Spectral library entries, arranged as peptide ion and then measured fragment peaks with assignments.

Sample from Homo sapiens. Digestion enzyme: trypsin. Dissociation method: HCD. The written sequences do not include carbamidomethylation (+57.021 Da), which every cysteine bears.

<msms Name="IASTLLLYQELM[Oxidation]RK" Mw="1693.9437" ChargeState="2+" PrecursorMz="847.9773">
<mass_to_charge>120.081 129.102 136.077 147.113 175.119 185.129 199.179 302.385 355.198 373.209 450.266 458.296 468.284 486.292 599.381 605.338 661.886 734.434 755.916 783.454 791.438 815.468 815.981 820.425 829.431 830.414 838.429 838.954 842.444 919.504 952.458 955.846 956.502 983.502 1032.577 1096.587 1097.557 1126.528 1145.661 1209.664</mass_to_charge>
<abundance>75 317 103 67 100 70 58 72 204 98 71 78 190 213 248 67 64 59 238 64 70 72 999 229 57 61 83 199 63 225 58 57 58 442 197 349 189 69 101 330</abundance>
<ann>"" "y1-18" "imm. Y" "y1" "" "b2" "" "" "b4-18" "b4" "" "a5" "b5-18" "b5" "b6" "y9^2" "y10^2" "" "y12^2" "" "y13^2" "" "prec-64^2" "y6" "" "" "" "" "" "y7-64" "" "" "" "y7" "" "y8" "" "" "" "y9"</ann>
</msms>
Probability correct: 0.99